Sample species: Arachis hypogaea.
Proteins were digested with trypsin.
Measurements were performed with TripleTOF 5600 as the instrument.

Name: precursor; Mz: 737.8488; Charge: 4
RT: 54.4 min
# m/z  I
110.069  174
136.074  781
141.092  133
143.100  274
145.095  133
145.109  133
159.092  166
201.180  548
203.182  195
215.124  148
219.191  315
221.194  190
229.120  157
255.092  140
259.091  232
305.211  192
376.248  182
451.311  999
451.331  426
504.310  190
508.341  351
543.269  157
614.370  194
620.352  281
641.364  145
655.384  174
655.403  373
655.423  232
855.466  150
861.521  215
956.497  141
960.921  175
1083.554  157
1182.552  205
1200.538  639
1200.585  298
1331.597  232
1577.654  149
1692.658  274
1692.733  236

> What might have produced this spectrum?
[iTRAQ8plex]-AAGHGGSNEDMMDDLDEMIFGK[iTRAQ8plex]
Est. probability: 99%

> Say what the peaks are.
451.311 -> y1 | 508.341 -> y2 | 655.403 -> y3 | 376.248 -> b1 | 504.310 -> b3 | 641.364 -> b4 | 956.497 -> b8 | 543.269 -> b9^2 | 1200.538 -> b10 | 1331.597 -> b11 | 1577.654 -> b13 | 1692.658 -> b14 | 960.921 -> b16^2 | 1182.552 -> b10-H2O | 229.120 -> internal DL | 110.069 -> imm(H) | 305.211 -> tag ion

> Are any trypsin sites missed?
Zero missed sites.

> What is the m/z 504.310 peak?
m/z 504.310, ion b3, the first 3 residues (AAG), charge 1+.

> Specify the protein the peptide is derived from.
VHS domain-containing protein (Ahy_A05g024876, A0A445D6X5), residues 486 to 507 (other genes whose proteins hold it: 1).